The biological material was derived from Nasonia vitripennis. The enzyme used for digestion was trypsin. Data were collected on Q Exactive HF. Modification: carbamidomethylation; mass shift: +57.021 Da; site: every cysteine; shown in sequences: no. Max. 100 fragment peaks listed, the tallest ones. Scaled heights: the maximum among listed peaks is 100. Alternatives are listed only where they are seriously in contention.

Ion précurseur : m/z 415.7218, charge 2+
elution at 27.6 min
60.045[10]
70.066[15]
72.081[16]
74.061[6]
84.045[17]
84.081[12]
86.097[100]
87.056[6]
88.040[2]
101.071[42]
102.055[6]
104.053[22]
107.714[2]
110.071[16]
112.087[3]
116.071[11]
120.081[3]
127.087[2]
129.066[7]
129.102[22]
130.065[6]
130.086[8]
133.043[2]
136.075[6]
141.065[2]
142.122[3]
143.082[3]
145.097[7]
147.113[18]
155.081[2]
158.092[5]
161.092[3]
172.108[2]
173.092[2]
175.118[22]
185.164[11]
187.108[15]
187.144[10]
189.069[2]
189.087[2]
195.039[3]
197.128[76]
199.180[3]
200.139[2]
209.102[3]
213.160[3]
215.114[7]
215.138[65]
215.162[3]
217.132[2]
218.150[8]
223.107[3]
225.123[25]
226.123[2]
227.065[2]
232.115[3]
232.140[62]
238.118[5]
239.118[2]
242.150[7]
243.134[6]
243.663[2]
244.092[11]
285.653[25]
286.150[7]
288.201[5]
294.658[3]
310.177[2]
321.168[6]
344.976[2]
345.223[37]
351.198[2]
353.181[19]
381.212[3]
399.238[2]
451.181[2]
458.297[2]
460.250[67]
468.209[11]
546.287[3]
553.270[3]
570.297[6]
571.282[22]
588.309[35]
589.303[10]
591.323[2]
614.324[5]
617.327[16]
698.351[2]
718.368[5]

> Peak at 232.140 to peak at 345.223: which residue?
Between the peaks lies a gap of 113.083, matching leucine or isoleucine (L/I), for which the residue mass is 113.084.

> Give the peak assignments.
| m/z | ion |
|---|---|
| 84.05 | immonium E-H2O |
| 86.10 | immonium L/I |
| 88.04 | immonium D |
| 101.07 | immonium Q |
| 102.06 | a1 |
| 112.09 | immonium R-NH3 |
| 158.09 | y1-NH3 |
| 175.12 | y1 |
| 215.11 | y2-NH3 |
| 215.14 | a2 |
| 225.12 | b2-H2O |
| 232.14 | y2 |
| 242.15 | internal LQ |
| 243.13 | b2 |
| 244.09 | internal QD |
| 285.65 | y5-H2O 2+ |
| 294.66 | y5 2+ |
| 345.22 | y3 |
| 351.20 | y6 2+ |
| 353.18 | b3-H2O |
| 460.25 | y4 |
| 468.21 | b4-H2O |
| 570.30 | y5-H2O |
| 571.28 | y5-NH3 |
| 588.31 | y5 |

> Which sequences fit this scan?
ELQDLGR
Confidence: very strong